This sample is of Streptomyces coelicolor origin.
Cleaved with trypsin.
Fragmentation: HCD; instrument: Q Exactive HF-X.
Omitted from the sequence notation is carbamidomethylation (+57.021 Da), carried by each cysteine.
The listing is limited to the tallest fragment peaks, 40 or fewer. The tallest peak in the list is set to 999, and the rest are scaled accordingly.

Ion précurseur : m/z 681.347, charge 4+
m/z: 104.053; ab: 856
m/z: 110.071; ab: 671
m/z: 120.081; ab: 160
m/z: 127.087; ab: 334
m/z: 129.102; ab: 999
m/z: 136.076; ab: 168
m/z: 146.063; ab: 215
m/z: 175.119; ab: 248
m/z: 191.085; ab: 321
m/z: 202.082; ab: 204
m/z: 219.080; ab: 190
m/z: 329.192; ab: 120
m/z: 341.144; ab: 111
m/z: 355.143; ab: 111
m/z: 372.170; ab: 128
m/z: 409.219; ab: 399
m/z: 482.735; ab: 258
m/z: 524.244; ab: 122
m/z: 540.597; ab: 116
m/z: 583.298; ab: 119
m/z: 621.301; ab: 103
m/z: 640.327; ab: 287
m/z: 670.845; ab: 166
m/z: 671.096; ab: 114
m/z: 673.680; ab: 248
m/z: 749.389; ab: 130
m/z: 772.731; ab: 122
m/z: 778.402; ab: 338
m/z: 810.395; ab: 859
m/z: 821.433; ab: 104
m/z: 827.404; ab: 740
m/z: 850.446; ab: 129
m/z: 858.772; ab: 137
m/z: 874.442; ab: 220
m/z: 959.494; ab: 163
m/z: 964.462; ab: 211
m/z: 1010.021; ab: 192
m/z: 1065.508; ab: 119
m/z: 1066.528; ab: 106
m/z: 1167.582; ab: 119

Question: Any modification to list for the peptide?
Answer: Yes, record carbamylation on K3.

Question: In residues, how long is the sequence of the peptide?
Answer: It contains 24 residues.

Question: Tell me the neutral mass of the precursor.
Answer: The m/z less the proton mass (1.00728), all multiplied by 4, is 2721.359 Da.

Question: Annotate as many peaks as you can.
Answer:
104.053: Imm-M
110.071: Imm-H
120.081: Imm-F
136.076: Imm-Y
175.119: y1
191.085: a2
202.082: int(SN)
219.080: b2
341.144: int(PQD)
372.170: b3-H2O
409.219: y3
482.735: y8²⁺
524.244: y4
540.597: y14³⁺
583.298: y15³⁺
640.327: y11²⁺
673.680: y18³⁺
749.389: y20³⁺
778.402: y21³⁺
810.395: y14²⁺
827.404: y7
874.442: y15²⁺
959.494: y17²⁺
964.462: y8
1010.021: y18²⁺
1065.508: y9

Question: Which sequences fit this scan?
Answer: MSK[+43.0058]SNLTGIKPQDLTTHFGVDAYR [0.90]

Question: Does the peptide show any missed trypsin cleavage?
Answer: Missed sites: 0.